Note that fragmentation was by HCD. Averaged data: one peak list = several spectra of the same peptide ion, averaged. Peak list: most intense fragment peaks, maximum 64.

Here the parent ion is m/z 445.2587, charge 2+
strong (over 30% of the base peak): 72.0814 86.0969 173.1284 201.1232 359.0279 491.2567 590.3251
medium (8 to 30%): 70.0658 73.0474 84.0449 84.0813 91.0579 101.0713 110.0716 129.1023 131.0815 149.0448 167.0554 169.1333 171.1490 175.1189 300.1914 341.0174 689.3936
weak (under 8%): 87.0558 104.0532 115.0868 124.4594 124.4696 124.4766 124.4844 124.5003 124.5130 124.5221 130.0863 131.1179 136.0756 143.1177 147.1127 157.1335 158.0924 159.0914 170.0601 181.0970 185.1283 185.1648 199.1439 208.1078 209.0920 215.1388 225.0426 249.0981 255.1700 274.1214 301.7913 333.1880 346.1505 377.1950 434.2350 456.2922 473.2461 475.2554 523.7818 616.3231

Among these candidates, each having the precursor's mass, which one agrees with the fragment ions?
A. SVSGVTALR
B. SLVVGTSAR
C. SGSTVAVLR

Answer B: SLVVGTSAR. Matches (b and y ions) = 1 for A, 8 for B and 1 for C.

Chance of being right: 99%
Assigned peaks:
m/z 72.0814: V immonium
m/z 86.0969: L/I immonium
m/z 158.0924: y1-NH3
m/z 171.1490: internal VV-CO
m/z 173.1284: a2
m/z 175.1189: y1
m/z 199.1439: internal VV
m/z 201.1232: b2
m/z 300.1914: b3
m/z 333.1880: y3
m/z 434.2350: y4
m/z 473.2461: y5-H2O
m/z 491.2567: y5
m/z 590.3251: y6
m/z 689.3936: y7